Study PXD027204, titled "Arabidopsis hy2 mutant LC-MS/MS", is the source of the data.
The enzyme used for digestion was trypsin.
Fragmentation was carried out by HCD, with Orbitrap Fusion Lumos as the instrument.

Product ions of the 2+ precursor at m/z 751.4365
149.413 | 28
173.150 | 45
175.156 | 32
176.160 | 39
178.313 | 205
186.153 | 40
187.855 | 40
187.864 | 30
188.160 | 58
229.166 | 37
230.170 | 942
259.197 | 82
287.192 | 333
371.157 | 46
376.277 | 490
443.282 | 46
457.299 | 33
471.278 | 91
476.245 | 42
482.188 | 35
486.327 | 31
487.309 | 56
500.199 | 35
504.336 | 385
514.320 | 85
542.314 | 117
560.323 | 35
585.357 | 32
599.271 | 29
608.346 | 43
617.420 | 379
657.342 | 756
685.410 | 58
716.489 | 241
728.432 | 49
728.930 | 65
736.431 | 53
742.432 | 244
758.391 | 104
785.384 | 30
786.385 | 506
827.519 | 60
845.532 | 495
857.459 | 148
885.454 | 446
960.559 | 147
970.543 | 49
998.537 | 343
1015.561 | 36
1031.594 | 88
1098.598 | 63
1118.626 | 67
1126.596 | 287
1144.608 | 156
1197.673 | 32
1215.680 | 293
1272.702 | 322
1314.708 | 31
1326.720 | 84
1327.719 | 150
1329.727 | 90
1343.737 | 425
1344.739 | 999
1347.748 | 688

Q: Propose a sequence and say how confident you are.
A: {"[TMT6plex]-GPSADEVLQK[TMT6plex]": "high"}

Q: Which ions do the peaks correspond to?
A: 230.170 whole tag, 259.197 a1, 287.192 b1, 371.157 internal PSAD, 376.277 y1, 443.282 a3, 471.278 b3, 486.327 y2-H2O, 487.309 y2-NH3, 500.199 internal PSADE, 504.336 y2, 514.320 a4, 542.314 b4, 599.271 internal PSADEV, 608.346 y9++, 617.420 y3, 657.342 b5, 716.489 y4, 742.432 precursor-H2O++, 758.391 a6, 786.385 b6, 827.519 y5-H2O, 845.532 y5, 857.459 a7, 885.454 b7, 960.559 y6, 970.543 a8, 998.537 b8, 1031.594 y7, 1098.598 a9, 1118.626 y8, 1126.596 b9, 1197.673 y9-H2O, 1215.680 y9

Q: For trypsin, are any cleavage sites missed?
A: No site was missed.

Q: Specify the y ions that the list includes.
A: y1, y2, y3, y4, y5, y6, y7, y8 and y9.

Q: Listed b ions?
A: b1, b3, b4, b5, b6, b7, b8 and b9.

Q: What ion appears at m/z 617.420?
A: m/z 617.420 represents y3, namely the last 3 residues (LQK), charge 1+.